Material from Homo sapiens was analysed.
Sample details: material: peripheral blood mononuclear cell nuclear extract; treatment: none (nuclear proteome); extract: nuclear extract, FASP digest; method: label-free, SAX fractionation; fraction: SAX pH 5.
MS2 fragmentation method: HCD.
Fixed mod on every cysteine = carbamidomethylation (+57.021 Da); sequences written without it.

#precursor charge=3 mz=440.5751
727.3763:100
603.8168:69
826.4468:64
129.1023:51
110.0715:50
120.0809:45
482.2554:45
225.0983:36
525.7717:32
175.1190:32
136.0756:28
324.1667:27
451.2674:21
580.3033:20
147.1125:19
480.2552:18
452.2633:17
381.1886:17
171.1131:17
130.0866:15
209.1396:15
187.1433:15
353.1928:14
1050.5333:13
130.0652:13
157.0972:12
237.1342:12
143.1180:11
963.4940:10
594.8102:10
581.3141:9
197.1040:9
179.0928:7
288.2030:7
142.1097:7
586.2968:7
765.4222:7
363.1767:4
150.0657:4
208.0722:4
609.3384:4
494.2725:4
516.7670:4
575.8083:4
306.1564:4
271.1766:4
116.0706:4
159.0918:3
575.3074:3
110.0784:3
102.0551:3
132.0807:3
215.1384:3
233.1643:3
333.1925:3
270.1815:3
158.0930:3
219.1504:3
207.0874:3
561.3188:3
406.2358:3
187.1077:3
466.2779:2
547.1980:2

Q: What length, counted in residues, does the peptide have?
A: The peptide has 11 residues.

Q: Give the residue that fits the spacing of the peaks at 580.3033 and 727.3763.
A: The spacing of 147.0730 matches phenylalanine (F), whose residue mass is 147.0684.

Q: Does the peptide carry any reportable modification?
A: Negative.

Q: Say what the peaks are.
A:
* 175.1190 = y1 +R
* 288.2030 = y2 +I
* 451.2674 = y3 +Y
* 580.3033 = y4 +E
* 727.3763 = y5 +F
* 826.4468 = y6 +V
* 482.2554 = y7++ +H
* 1050.5333 = y8 +S
* 525.7717 = y8++
* 575.3074 = y9++ +V
* 603.8168 = y10++ +G
* 171.1131 = b2 +LG
* 270.1815 = b3 +V
* 494.2725 = b5 +SH
* 158.0930 = y1-NH3
* 271.1766 = y2-NH3
* 594.8102 = y10-H2O++
* 143.1180 = a2
* 466.2779 = a5
* 129.1023 = internal GV-CO
* 157.0972 = internal GV
* 187.1077 = internal VS
* 197.1040 = internal SH-CO
* 207.0874 = internal SH-H2O
* 209.1396 = internal HV-CO
* 225.0983 = internal SH
* 237.1342 = internal HV
* 306.1564 = internal VSH-H2O
* 324.1667 = internal VSH
* 381.1886 = internal GVSH
* 102.0551 = Imm-E
* 110.0715 = Imm-H
* 120.0809 = Imm-F
* 136.0756 = Imm-Y
* 575.8083 = y9++ isotope

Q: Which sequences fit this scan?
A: LGVSHVFEYIR - confident

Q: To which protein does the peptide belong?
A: Ras suppressor protein 1 (RSU1, Q15404), residues 228 to 238.